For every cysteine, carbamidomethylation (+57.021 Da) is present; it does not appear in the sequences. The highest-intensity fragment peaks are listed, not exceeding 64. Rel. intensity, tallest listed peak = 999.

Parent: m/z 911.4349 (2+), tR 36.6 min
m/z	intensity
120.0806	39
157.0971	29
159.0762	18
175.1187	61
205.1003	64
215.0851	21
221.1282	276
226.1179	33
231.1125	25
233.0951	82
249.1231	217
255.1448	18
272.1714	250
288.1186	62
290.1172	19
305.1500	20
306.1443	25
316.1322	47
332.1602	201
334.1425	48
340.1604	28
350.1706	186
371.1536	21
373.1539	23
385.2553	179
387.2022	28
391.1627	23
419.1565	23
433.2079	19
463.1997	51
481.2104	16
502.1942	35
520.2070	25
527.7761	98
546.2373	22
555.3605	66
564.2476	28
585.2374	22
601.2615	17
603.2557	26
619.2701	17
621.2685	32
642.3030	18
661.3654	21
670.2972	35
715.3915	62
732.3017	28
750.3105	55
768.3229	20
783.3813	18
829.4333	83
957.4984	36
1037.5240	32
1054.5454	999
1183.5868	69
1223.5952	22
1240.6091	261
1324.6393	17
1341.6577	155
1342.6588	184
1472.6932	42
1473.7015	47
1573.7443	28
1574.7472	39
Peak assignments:
| m/z | ion |
|---|---|
| 175.12 | y1 |
| 272.17 | y2 |
| 385.26 | y3 |
| 555.36 | y5 |
| 715.39 | y6 |
| 829.43 | y7 |
| 957.50 | y8 |
| 1054.55 | y9 |
| 527.78 | y9(2+) |
| 1183.59 | y10 |
| 1240.61 | y11 |
| 1341.66 | y12 |
| 1472.69 | y13 |
| 1573.74 | y14 |
| 249.12 | b2 |
| 350.17 | b3 |
| 481.21 | b4 |
| 768.32 | b7 |
| 255.14 | y2-17 |
| 1037.52 | y9-17 |
| 1324.64 | y12-17 |
| 231.11 | b2-18 |
| 332.16 | b3-18 |
| 463.20 | b4-18 |
| 564.25 | b5-18 |
| 621.27 | b6-18 |
| 750.31 | b7-18 |
| 221.13 | a2 |
| 159.08 | int(TG) |
| 205.10 | int(TM-28) |
| 215.09 | int(TM-18) |
| 226.12 | int(PQ) |
| 233.10 | int(TM) |
| 288.12 | int(TGE) |
| 290.12 | int(MTG) |
| 316.13 | int(TMT-18) |
| 334.14 | int(TMT) |
| 340.16 | int(PQN) |
| 391.16 | int(TMTG) |
| 419.16 | int(MTGE) |
| 670.30 | int(PQNCGI) |
| 120.08 | immonium F |
| 1342.66 | y12 M+1 |
| 1473.70 | y13 M+1 |
| 1574.75 | y14 M+1 |
Candidate sequences:
* TFTMTGEPQNCGILPR (0.99)
Chemical formula: C77H124N22O25S2; Theoretical neutral mass: 1820.8549 Da; Matched intensity: 91%; Cleavages seen: 13 of 15; Order not shown by the fragments: T1-F2, G12-I13

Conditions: Proteolysis: trypsin. Data acquired on Orbitrap Fusion.